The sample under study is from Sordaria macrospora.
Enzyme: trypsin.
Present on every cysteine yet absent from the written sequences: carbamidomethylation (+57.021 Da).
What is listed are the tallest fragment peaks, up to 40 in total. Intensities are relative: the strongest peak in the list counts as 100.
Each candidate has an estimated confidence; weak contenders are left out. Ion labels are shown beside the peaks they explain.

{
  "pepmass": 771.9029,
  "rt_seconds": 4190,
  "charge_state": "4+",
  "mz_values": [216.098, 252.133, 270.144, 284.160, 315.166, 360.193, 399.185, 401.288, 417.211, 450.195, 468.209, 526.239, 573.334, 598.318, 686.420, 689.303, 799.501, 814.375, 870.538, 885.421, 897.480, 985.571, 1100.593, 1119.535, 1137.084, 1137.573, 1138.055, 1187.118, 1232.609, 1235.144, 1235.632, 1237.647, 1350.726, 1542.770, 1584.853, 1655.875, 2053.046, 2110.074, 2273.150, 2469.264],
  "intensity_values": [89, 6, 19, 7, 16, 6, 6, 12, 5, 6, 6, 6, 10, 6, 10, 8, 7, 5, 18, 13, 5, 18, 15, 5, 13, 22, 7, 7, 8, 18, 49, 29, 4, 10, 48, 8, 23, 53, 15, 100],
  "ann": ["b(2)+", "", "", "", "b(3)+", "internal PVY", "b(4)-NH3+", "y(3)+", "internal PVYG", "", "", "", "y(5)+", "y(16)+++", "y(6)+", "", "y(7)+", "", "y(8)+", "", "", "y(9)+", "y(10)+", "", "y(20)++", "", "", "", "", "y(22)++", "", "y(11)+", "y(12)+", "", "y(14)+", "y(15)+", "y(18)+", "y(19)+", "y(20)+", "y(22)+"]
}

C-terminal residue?
It is arginine (R).

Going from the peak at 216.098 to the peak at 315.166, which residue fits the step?
The distance between the peaks is 99.068, which fits the residue mass of valine (V), 99.068.

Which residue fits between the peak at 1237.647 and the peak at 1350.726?
Gap of 113.079 observed, consistent with residue mass 113.084 for leucine or isoleucine (L/I).

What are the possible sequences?
TNVTSIPVYGPYHAPHLHDDALIGDILR, 0.99

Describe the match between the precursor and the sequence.
Against the calculated m/z of 771.9030, the error is -0.1 ppm.

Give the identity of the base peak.
m/z 2469.264 is labelled y(22)+, which refers to the last 22 residues (PVYGPYHAPHLHDDALIGDILR), charge 1+.

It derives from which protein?
Polyketide synthase (SMACR_03130, A0A8S9A1B2), residues 239 to 266 (shared; other genes: 1).